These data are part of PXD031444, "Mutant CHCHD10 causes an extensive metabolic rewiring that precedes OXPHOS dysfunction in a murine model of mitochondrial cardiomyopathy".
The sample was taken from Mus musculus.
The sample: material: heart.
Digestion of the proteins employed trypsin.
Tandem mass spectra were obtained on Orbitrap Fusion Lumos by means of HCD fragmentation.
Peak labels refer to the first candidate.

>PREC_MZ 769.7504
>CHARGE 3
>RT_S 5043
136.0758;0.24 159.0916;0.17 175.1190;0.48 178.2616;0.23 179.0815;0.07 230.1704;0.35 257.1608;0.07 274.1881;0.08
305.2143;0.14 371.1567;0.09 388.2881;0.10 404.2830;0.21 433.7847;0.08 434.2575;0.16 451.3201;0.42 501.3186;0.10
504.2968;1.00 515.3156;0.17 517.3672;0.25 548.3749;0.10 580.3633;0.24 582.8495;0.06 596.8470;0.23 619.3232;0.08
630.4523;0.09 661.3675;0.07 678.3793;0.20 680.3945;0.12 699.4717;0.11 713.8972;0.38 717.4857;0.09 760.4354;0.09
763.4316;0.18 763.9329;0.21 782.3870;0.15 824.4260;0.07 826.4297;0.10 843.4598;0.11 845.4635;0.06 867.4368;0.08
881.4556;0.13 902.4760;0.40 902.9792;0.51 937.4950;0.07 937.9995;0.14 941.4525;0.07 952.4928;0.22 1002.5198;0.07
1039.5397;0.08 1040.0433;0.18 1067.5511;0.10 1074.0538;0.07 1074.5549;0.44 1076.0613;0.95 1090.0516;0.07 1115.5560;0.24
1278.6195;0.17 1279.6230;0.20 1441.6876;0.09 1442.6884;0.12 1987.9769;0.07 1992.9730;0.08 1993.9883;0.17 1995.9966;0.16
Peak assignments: 175.1190 = y1; 274.1881 = y2; 504.2968 = y4; 619.3232 = y5; 782.3870 = y6; 881.4556 = y7; 952.4928 = y8; 1115.5560 = y9; 1278.6195 = y10; 1441.6876 = y11; 937.4950 = y12++; 434.2575 = b1; 433.7847 = b2++; 515.3156 = b3++; 596.8470 = b4++; 678.3793 = b5++; 713.8972 = b6++; 763.4316 = b7++; 902.4760 = b9++; 257.1608 = y2-NH3; 136.0758 = Y immonium; 305.2143 = intact tag; 763.9329 = b7++ isotope; 902.9792 = b9++ isotope; 937.9995 = y12++ isotope; 1279.6230 = y10 isotope; 1442.6884 = y11 isotope
Possible sequences:
- (+304.21)-EK(+304.21)YYYAVYDMVVR [very high]
Chemical formula: C96[13C]14H165N19[15N]4O28S
Calculated monoisotopic mass: 2306.2266 Da
Matched intensity: 51%
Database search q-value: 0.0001
Protein: Laminin subunit beta-1 (Lamb1, P02469)
Location: 256-268
Observed mass: 2306.229 Da